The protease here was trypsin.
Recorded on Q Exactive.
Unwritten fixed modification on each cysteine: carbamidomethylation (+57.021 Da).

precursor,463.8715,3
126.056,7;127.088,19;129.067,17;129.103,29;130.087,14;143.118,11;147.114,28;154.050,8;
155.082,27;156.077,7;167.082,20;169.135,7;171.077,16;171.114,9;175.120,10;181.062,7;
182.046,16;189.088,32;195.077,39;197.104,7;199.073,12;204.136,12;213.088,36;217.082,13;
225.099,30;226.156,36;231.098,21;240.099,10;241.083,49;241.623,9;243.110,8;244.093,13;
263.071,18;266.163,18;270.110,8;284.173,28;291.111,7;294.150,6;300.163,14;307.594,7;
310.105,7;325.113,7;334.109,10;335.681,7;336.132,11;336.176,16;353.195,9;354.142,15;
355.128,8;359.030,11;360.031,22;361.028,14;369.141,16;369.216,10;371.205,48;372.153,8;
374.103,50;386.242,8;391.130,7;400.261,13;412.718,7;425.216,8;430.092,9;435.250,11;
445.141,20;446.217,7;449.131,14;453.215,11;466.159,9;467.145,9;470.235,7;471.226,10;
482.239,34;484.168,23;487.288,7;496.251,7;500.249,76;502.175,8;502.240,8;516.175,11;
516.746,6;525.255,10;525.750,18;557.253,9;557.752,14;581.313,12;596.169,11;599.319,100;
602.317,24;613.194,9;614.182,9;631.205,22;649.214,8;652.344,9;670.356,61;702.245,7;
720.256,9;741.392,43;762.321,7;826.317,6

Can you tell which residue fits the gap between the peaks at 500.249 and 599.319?
The match is valine (V): gap 99.070, residue mass 99.068.

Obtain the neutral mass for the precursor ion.
Applying (m/z − 1.00728) × 3 yields 1388.593 Da.

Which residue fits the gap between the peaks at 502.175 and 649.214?
The residue mass of methionine (M) with oxidation is 147.035, which matches the gap of 147.039.

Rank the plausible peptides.
* EEQDM(+15.99)AAVESHK [99%]

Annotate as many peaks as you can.
599.319 [y5], 500.249 [y4], 670.356 [y6], 241.083 [b2-18], 371.205 [y3], 741.392 [y7], 482.239 [y4-18], 189.088 [int ES-28], 225.099 [int SH], 129.103 [y1-18], 284.173 [y2], 147.114 [y1], 484.168 [b4-18], 631.205 [b5-18], 231.098 [a2], 266.163 [y2-18], 263.071 [int DM(+15.99)], 369.141 [b3-18], 354.142 [int ESH], 557.752 [y10-17^2], 130.087 [y1-17], 300.163 [y5^2], 244.093 [int QD], 217.082 [int ES], 581.313 [y5-18], 199.073 [int ES-18], 453.215 [int VESH], 336.132 [int ESH-18], 143.118 [int AV-28], 334.109 [int DM(+15.99)A], 652.344 [y6-18], 171.114 [int AV], 353.195 [y3-18], 241.623 [y4-18^2], 557.253 [y10-18^2], 720.256 [b6], 502.175 [b4], 649.214 [b5], 702.245 [b6-18], 391.130 [int QDM(+15.99)], 197.104 [int SH-28], 335.681 [y6^2]